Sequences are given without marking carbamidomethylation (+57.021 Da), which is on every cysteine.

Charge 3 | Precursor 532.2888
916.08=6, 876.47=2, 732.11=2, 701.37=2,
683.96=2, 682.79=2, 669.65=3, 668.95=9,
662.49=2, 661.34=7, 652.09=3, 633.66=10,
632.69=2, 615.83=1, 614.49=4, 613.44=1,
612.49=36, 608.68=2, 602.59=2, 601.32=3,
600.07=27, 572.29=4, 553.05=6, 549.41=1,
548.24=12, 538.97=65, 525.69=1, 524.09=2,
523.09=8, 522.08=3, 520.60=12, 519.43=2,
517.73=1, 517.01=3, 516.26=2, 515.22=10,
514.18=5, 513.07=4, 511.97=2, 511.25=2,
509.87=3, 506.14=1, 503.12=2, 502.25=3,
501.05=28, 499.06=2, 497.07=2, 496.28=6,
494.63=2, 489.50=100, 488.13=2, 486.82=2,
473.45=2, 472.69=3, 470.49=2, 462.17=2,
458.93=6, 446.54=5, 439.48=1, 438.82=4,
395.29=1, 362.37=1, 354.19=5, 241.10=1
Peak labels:
548.24 y4+
661.34 y5+ +L
438.82 y7++ +SK
538.97 y9++ +VT
612.49 y10++ +F
668.95 y11++ +L
519.43 b4+
354.19 b3-H2O+
501.05 b4-H2O+
515.22 b9-H2O++
489.50 y8++ or y12+++
502.25 b4-H2O+ 13C
549.41 y4+ 13C
662.49 y5+ 13C
Leading candidate: EELFVTSKLWNTK - 0.99
PTMs: none; Elemental formula: C74H115N17O22; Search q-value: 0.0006; Measured neutral mass: 1593.845 Da; Order taken from the database: V5-T6, S7-K8, W10-K13

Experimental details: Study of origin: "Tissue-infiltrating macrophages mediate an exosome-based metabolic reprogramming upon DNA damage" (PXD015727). Source species: Mus musculus. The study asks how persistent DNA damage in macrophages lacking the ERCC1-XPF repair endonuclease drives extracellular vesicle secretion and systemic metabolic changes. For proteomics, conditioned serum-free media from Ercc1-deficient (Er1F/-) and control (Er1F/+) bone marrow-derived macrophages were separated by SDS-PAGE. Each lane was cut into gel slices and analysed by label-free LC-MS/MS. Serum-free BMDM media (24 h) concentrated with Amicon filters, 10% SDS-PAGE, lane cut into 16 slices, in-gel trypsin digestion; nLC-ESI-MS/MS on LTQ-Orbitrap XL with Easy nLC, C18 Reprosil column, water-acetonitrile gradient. Conditions of this sample: run type: fraction series; material: bone marrow-derived macrophage conditioned medium; medium: serum-free medium; time: 24 hours culture; extract: SDS-PAGE gel slices, in-gel trypsin digest. The sample was digested using trypsin. Fragment m/z values are accurate only to about 0.5.